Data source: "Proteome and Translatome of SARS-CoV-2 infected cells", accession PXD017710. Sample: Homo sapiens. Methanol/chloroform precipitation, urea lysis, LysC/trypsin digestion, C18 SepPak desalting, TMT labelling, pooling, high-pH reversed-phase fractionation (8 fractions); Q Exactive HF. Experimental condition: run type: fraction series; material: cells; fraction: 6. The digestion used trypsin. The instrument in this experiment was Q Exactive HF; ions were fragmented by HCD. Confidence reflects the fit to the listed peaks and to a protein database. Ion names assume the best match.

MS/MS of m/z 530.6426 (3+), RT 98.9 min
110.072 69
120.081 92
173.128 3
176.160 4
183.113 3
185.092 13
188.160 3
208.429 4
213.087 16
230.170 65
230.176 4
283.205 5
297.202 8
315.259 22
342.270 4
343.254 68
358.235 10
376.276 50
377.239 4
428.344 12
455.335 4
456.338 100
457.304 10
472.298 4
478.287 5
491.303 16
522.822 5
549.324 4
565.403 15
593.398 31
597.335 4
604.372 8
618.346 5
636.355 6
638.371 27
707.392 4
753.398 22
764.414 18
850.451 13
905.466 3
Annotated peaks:
m/z 376.276: y1 +K(+229.16)
m/z 491.303: y2 +D
m/z 638.371: y3 +F
m/z 753.398: y4 +D
m/z 850.451: y5 +P
m/z 343.254: b1 +(+229.16)-I
m/z 456.338: b2 +I
m/z 593.398: b3 +H
m/z 297.202: b3^2
m/z 315.259: a1
m/z 428.344: a2
m/z 565.403: a3
m/z 185.092: PD-28 internal
m/z 213.087: PD internal
m/z 110.072: immonium H
m/z 120.081: immonium F
m/z 230.170: tag ion
Candidates, best first:
1. (+229.16)-IIHFPDFDK(+229.16) (confidence 99%)
Calculated mass: 1588.9019 Da; Error: +2.6 ppm; Explained intensity: 84%; Backbone bonds with an ion: 8 of 8; Source protein: Nucleotide sugar transporter SLC35D2 (SLC35D2, Q76EJ3); Protein positions: 80-88; Residues whose order the peaks leave open: none